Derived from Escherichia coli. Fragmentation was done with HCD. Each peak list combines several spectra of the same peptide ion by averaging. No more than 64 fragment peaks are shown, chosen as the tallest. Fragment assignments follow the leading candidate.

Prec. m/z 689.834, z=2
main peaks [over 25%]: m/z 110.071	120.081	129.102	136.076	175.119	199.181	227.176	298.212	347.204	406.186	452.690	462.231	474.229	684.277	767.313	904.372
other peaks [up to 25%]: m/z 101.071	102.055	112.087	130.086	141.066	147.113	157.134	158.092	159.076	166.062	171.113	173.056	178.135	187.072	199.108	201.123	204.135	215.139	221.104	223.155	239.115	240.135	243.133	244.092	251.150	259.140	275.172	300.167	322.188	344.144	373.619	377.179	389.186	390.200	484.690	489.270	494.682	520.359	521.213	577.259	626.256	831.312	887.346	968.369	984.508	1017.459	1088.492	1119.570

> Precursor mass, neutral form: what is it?
1377.653 Da [(m/z − 1.00728) × 2].

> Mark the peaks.
ion	m/z
y1 +R	175.119
y3 +C(cam)A	406.186
y4 +D	521.213
y5 +Y	684.277
y6 +M(ox)	831.312
y7 +H	968.369
y7^2+	484.690
b2 +LL	227.176
b3 +A	298.212
y1-17	158.092
y6-64	767.313
y7-64	904.372
y7-64^2+	452.690
y8-64	1017.459
y9-64	1088.492
a2	199.181
int ALH	322.188
imm(H)	110.071
imm(R-17)	112.087
imm(Y)	136.076

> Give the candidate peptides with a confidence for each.
LLALHM(ox)YDC(cam)AR
Chance of being right: 99%
Alternative assignments: none

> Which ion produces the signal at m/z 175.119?
That's y1 at m/z 175.119, in other words the last residue (R), charge 1+.

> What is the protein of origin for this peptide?
Asparagine synthetase B [glutamine-hydrolyzing] (asnB, P22106), residues 378 to 388.

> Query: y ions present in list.
y1, y3, y4, y5, y6 and y7.